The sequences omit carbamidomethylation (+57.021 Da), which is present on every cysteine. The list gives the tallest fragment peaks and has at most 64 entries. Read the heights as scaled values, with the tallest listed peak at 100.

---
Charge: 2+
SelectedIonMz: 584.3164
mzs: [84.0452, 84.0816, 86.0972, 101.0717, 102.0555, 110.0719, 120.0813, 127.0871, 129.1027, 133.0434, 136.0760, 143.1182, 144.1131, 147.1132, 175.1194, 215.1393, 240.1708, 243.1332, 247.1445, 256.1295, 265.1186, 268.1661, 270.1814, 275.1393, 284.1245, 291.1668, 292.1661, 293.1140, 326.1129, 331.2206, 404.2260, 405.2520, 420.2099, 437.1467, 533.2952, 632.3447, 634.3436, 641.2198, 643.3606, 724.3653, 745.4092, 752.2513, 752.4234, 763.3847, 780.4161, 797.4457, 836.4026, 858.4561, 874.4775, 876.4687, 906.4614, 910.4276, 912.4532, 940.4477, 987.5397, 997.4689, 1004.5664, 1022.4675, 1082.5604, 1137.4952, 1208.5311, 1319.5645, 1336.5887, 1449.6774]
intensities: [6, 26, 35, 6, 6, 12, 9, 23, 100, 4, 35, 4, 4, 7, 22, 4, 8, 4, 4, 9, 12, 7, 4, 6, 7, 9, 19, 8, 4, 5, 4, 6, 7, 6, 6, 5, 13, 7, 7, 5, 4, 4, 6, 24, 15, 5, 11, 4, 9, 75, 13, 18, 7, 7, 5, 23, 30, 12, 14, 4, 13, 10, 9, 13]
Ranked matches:
#1 YKLETLEGSK (50%)
#2 YKLETIEGSK (50%)
Leucine and isoleucine cannot be told apart here.
Neutral mass: 1166.618 Da
Peaks accounted for (best match):
84.0452	immonium E-H2O
84.0816	immonium K-NH3
86.0972	immonium L/I
102.0555	immonium E
129.1027	y1-H2O
136.0760	immonium Y
147.1132	y1
275.1393	b2-NH3
291.1668	y3
292.1661	b2
405.2520	b3
420.2099	y4
533.2952	y5
634.3436	y6
763.3847	y7
858.4561	y8-H2O
876.4687	y8
987.5397	y9-NH3
1004.5664	y9

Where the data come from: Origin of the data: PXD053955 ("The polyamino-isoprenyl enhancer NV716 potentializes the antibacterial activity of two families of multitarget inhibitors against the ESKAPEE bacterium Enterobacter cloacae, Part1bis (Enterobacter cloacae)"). The sample is from Enterobacter cloacae. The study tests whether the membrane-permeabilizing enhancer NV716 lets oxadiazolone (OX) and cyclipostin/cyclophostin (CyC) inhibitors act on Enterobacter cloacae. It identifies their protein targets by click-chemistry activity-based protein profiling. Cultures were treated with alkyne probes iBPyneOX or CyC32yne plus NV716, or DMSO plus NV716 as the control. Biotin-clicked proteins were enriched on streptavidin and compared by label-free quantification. Cleavage enzyme: trypsin. Measurements were performed with Q Exactive Plus as the instrument. Fragment peaks have been charge-reduced to 1+ wherever their charge could be determined.